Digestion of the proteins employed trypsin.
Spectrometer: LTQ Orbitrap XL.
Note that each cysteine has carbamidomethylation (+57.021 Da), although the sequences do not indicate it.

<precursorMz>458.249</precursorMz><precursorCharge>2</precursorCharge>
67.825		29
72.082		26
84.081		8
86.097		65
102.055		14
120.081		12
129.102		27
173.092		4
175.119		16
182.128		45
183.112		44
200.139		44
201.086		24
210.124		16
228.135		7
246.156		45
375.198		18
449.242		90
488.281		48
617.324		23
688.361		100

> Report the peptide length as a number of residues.
Residues: 8.

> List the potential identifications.
QVAELEAR
How sure: 99%

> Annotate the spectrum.
y6 (688.361) | precursor-H2O++ (449.242) | imm. L/I (86.097) | y4 (488.281) | y2 (246.156) | a2 (200.139) | imm. V (72.082) | internal AE (201.086) | y5 (617.324) | y3 (375.198) | b2-H2O (210.124) | y1 (175.119) | imm. E (102.055) | b2 (228.135) | internal AE-CO (173.092)

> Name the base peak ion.
The m/z 688.361 peak is y6, meaning the last 6 residues (AELEAR), charge 1+.

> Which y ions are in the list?
y1, y2, y3, y4, y5 and y6.